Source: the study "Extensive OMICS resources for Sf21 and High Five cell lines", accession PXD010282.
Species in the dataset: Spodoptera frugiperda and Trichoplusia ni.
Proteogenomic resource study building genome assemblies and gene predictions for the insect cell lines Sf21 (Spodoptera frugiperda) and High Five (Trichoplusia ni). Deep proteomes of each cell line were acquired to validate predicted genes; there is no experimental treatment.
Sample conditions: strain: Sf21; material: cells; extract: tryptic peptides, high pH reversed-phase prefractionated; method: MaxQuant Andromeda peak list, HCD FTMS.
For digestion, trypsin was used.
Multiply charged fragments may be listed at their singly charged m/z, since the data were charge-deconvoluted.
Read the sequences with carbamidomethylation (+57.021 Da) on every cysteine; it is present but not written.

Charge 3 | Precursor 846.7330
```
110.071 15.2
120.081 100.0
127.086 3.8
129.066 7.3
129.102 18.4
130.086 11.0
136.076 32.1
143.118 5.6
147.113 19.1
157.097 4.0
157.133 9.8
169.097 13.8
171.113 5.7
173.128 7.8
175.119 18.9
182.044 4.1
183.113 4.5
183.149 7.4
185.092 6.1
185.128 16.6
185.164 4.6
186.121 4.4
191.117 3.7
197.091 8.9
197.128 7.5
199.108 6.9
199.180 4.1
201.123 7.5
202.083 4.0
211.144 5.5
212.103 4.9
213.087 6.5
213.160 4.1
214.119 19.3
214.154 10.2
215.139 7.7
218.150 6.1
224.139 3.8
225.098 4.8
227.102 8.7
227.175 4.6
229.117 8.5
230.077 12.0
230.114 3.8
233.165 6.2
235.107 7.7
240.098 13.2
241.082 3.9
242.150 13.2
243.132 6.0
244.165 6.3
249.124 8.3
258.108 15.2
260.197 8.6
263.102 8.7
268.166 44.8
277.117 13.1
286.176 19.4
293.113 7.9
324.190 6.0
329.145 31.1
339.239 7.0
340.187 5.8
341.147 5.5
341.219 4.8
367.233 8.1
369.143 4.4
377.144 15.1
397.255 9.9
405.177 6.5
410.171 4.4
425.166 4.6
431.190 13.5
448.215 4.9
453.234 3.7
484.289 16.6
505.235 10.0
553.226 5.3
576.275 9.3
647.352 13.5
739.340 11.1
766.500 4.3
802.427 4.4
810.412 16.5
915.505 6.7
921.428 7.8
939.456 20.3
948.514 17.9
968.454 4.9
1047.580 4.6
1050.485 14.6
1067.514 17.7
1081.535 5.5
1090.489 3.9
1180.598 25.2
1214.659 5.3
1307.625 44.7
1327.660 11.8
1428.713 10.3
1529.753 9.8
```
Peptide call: VNDFFEQETTFLQEYYSHLK [0.99]
Mods: none
Chemical formula: C118H164N26O37
Calculated monoisotopic mass: 2537.1751 Da
Mass error: +0.8 ppm
Explained intensity: 42%
Bond coverage: 14 of 19
Measured neutral mass: 2537.177 Da
Stretches of unproven order: V1-N2, F4-E8
Fragment ions:
F immonium	120.081
Y immonium	136.076
b3	329.145
y9	1180.598
y7	939.456
b2	214.119
y1	147.113
y1-H2O	129.102
y8	1067.514
y4	484.289
y6	810.412
H immonium	110.071
int(NDF)	377.144
y8-NH3	1050.485
y5	647.352
y10	1327.660
y1-NH3	130.086
y11	1428.713
y3	397.255
y12	1529.753
b2-NH3	197.091
y2	260.197
int(FEQ)	405.177
int(DFF)	410.171
a2	186.121